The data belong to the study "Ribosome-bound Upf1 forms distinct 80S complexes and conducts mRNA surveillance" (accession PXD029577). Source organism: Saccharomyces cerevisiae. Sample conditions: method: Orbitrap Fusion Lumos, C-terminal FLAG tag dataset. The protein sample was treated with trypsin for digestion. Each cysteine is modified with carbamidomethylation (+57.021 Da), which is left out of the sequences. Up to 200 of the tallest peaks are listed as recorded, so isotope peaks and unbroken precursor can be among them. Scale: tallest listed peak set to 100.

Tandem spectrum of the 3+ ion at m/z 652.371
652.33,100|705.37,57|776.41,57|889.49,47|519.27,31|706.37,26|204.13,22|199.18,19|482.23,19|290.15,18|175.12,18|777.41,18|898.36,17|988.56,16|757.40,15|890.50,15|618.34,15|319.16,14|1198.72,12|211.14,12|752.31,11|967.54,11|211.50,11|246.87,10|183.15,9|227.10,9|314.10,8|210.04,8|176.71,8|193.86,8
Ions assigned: y1 at 175.12, internal IP-CO at 183.15, a2 at 199.18, internal IP at 211.14, y4 at 519.27, y5 at 618.34, y6 at 705.37, y6 iso1 at 706.37, b7 at 757.40, y7 at 776.41, y7 iso1 at 777.41, y8 at 889.49, y8 iso1 at 890.50, b9 at 967.54, y9 at 988.56
Leading candidate: LIQSDSIPLVLASVACIR
Match confidence: 90%
Other candidates: -
Modified residues: only the fixed ones; Elemental formula: C86H151N23O26S; Monoisotopic mass: 1954.0921 Da; Bond coverage: 8 of 17; Order taken from the database: L1-I7, P8-L9, A15-I17